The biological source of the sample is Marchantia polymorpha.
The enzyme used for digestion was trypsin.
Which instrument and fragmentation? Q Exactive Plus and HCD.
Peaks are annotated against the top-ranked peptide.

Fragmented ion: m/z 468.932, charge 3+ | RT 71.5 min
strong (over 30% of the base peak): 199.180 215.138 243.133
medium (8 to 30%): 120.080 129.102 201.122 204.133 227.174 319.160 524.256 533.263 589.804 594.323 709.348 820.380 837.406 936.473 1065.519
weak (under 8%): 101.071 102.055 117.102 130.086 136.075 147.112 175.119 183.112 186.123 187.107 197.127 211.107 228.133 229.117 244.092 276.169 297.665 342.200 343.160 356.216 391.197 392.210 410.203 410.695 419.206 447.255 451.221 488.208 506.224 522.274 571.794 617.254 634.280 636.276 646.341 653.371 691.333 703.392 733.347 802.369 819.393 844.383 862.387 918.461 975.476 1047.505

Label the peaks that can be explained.
147.112: y(1) +K, 204.133: y(2) +G, 319.160: y(3) +D, 447.255: y(4) +K, 594.323: y(5) +F, 297.665: y(5)++, 709.348: y(6) +D, 837.406: y(7) +Q, 419.206: y(7)++, 936.473: y(8) +V, 1065.519: y(9) +E, 533.263: y(9)++, 589.804: y(10)++ +L, 646.341: y(11)++ +I, 227.174: b(2) +LI, 129.102: y(1)-H2O, 130.086: y(1)-NH3, 186.123: y(2)-H2O, 187.107: y(2)-NH3, 691.333: y(6)-H2O, 819.393: y(7)-H2O, 820.380: y(7)-NH3, 410.203: y(7)-H2O++, 410.695: y(7)-NH3++, 918.461: y(8)-H2O, 1047.505: y(9)-H2O, 524.256: y(9)-H2O++, 199.180: a(2), 201.122: int. EV-CO, 211.107: int. EV-H2O, 215.138: int. LE-CO, 228.133: int. VQ, 229.117: int. EV, 243.133: int. LE, 244.092: int. QD, 276.169: int. FK, 342.200: int. LEV, 343.160: int. VQD, 356.216: int. ILE, 391.197: int. DFK, 506.224: int. DFKD, 101.071: immonium Q, 102.055: immonium E, 120.080: immonium F

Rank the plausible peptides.
LILEVQDFKDGK (prob. 99%)

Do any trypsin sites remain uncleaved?
Yes, 1: after K9.

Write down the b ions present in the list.
b2.

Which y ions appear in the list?
y1, y2, y3, y4, y5, y6, y7, y8, y9, y10 and y11.

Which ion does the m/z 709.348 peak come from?
mz=709.348; ion=y(6); description=the last 6 residues (DFKDGK), charge 1+